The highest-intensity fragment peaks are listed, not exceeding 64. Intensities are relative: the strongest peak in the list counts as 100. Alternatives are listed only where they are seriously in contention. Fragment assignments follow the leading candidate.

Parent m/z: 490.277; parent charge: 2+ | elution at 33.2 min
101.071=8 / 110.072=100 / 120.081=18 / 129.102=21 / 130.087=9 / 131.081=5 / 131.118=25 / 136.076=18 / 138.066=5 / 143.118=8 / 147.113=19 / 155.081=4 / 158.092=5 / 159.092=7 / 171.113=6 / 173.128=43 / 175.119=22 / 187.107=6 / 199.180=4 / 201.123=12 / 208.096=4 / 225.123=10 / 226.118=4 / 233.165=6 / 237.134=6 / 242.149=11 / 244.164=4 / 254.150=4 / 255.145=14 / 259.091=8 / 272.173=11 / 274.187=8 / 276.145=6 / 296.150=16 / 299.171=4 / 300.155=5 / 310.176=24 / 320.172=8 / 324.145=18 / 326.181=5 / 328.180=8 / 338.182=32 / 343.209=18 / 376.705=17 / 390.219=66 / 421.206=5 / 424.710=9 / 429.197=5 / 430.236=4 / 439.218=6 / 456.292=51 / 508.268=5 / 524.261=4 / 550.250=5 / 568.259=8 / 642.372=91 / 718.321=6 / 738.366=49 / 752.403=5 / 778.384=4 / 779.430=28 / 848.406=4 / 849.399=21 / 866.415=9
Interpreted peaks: 175.119 (y(1) +R), 272.173 (y(2) +P), 343.209 (y(3) +A), 456.292 (y(4) +I), 642.372 (y(5) +W), 779.430 (y(6) +H), 390.219 (y(6)++), 201.123 (b(2) +TV), 338.182 (b(3) +H), 524.261 (b(4) +W), 158.092 (y(1)-NH3), 255.145 (y(2)-NH3), 326.181 (y(3)-NH3), 320.172 (b(3)-H2O), 173.128 (a(2)), 237.134 (int VH), 296.150 (int HW-CO), 324.145 (int HW), 508.268 (int HWIA), 110.072 (imm H), 159.092 (imm W)
Suggested sequence: TVHWIAPR
Est. probability: 0.99
Other possibilities: none
Mods: none
Formula: C46H70N14O10
Calculated mass: 978.5399 Da
Termini: one end was not made by the enzyme
Residues the ladder does not order: T1-V2

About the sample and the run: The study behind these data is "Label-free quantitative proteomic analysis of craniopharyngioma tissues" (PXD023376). This sample is of Homo sapiens origin. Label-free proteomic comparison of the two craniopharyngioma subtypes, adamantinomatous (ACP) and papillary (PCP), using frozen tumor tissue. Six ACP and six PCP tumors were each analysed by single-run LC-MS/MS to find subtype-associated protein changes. Experimental condition: material: tumor tissue; clinical group: adamantinomatous craniopharyngioma. Proteins were proteolysed with trypsin. Tandem mass spectra were obtained on Q Exactive Plus by means of HCD fragmentation.